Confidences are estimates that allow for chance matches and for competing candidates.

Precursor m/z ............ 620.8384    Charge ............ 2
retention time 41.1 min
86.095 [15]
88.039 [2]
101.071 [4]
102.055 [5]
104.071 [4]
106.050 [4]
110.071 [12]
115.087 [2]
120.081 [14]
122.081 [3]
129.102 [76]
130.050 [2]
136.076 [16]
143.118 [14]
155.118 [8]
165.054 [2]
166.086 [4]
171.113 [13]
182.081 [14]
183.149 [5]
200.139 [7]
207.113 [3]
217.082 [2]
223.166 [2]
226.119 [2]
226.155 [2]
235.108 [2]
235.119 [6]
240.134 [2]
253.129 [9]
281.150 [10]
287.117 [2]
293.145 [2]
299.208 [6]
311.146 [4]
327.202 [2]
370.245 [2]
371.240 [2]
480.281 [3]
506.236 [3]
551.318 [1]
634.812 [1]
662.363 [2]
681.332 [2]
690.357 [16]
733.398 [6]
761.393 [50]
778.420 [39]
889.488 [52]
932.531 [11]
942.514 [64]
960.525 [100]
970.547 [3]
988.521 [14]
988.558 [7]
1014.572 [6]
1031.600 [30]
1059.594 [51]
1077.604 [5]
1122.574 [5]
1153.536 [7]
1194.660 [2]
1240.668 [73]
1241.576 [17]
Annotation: y1 = 182.08; y2 = 281.15; y4 = 480.28; y5 = 551.32; y10 = 1077.60; b2 = 235.11; b4 = 506.24; b6 = 690.36; b7 = 761.39; b8 = 889.49; b9 = 960.53; b10 = 1059.59; y9-18 = 988.56; b9-18 = 942.51; a2 = 207.11; a6 = 662.36; a7 = 733.40; a9 = 932.53; a10 = 1031.60; prec = 1240.67; int(AV-28) = 143.12; int(AV) = 171.11; int(AK) = 200.14; int(KAV) = 299.21; int(AKAV) = 370.25; L/I immonium = 86.10; D immonium = 88.04; Y immonium = 136.08
Suggested sequence: YARDALAKAVY
Reliability: 0.99
Modified residues: none; Formula: C57H89N15O16; Error: +0.9 ppm; Share of listed intensity explained: 67%; Bond coverage: 8 of 10; Protein match: Unconventional myosin-Ic (MYO1C, O00159); Position in protein: 376-386; Taxon: Homo sapiens; Precursor neutral mass: 1239.662 Da; Order not shown by the fragments: R3-D4, A5-L6

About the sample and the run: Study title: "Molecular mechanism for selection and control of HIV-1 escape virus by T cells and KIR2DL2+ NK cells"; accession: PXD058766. Organisms in this study: Homo sapiens and Human immunodeficiency virus 1. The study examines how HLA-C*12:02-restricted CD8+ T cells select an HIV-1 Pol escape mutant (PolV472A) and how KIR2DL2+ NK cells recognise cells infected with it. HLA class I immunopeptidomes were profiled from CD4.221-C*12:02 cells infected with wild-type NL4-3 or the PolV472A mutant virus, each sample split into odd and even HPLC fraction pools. Sample conditions: strain: CD4.221-C*12:02; material: B lymphoblastoid cells; treatment: HIV-1 NL4-3 PolV472A infection; genotype: virus Pol V472A mutant; time: 3 days post infection; extract: HLA class I peptides (W6/32 immunoprecipitation); fraction: odd fraction pool. Peptides analyzed as is, no protease digest. The spectra were recorded on Q Exactive HF.